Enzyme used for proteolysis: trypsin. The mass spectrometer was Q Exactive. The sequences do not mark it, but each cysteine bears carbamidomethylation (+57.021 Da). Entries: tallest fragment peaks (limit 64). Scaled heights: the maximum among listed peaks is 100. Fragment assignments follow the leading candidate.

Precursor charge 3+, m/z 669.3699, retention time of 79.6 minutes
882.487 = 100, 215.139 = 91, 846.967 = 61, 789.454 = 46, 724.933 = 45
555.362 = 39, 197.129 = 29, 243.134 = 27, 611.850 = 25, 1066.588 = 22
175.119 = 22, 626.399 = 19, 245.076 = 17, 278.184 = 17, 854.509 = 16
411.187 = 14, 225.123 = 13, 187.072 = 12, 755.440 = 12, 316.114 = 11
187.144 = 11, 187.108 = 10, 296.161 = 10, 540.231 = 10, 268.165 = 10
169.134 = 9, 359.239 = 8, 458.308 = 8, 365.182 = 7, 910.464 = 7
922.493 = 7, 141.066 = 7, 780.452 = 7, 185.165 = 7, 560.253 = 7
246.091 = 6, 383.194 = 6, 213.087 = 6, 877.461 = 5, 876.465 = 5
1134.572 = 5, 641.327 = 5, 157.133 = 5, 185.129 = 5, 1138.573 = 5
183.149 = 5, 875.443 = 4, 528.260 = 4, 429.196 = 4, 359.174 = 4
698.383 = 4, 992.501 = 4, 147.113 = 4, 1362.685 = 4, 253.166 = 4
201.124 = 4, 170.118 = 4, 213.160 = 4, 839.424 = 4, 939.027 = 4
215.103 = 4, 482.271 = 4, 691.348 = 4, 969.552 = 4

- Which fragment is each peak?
  y1 +R: 175.119
y3 +AL: 359.239
y4 +V: 458.308
y5 +P: 555.362
y5++: 278.184
y6 +A: 626.399
y7 +E: 755.440
y8 +V: 854.509
y10 +PD: 1066.588
y11++ +R: 611.850
y13++ +LL: 724.933
y14++ +E: 789.454
y15++ +D: 846.967
y16++ +A: 882.487
y17++ +L: 939.027
b2 +EL: 243.134
b4 +AD: 429.196
y14-H2O++: 780.452
b2-H2O: 225.123
b3-H2O: 296.161
b4-H2O: 411.187
b5-H2O: 540.231
b8-H2O: 922.493
b10-H2O: 1134.572
b12-H2O: 1362.685
a2: 215.139
internal LA-CO: 157.133
internal PV-CO: 169.134
internal LA: 185.129
internal AD: 187.072
internal DV-CO: 187.108
internal PV: 197.129
internal PD: 213.087
internal DV: 215.103
internal DE: 245.076
internal APV: 268.165
internal ADE: 316.114
internal LRPD: 482.271

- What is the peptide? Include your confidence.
  ELADELLRPDVEAPVALR
Match probability: 99%